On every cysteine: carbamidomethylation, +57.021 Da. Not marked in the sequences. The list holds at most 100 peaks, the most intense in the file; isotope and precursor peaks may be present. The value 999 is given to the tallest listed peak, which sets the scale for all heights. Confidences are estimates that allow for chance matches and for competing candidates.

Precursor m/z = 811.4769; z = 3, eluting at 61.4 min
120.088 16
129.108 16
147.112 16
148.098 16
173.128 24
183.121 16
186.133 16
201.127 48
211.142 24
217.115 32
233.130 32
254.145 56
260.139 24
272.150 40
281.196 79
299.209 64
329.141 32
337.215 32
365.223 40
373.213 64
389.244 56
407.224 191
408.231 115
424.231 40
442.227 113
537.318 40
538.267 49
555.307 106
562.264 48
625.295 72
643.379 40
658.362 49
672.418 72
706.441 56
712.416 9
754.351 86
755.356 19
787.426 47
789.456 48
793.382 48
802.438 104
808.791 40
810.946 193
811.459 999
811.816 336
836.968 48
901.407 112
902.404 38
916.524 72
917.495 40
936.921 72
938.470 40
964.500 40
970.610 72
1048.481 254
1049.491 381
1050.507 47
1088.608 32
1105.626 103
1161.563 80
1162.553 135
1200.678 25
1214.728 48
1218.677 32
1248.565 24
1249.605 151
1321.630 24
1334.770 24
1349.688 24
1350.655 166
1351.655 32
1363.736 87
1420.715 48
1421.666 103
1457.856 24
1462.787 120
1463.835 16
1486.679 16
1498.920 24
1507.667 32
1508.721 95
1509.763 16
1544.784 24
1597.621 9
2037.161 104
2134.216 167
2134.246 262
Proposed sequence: GKLPPGPIPLPFIGNYLQLNRK, 0.90
Modifications: none
Molecular formula: C116H186N30O27
Theoretical neutral mass: 2431.4104 Da
Intensity explained: 13%
Backbone bonds with an ion: 7 of 21
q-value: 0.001
Observed mass: 2431.409 Da
Order not shown by the fragments: G1-L3, P5-I8, P9-L10, P11-F12, G14-R21
Fragment ions: 147.112 is y1, 1105.626 is y9, 1218.677 is y10, 1462.787 is y12, 836.968 is y14++, 2037.161 is y18, 2134.216 is y19, 299.209 is b3, 970.610 is b10, 1214.728 is b12, 917.495 is y7-NH3, 1088.608 is y9-NH3, 281.196 is b3-H2O

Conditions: Proteolysis was carried out with trypsin.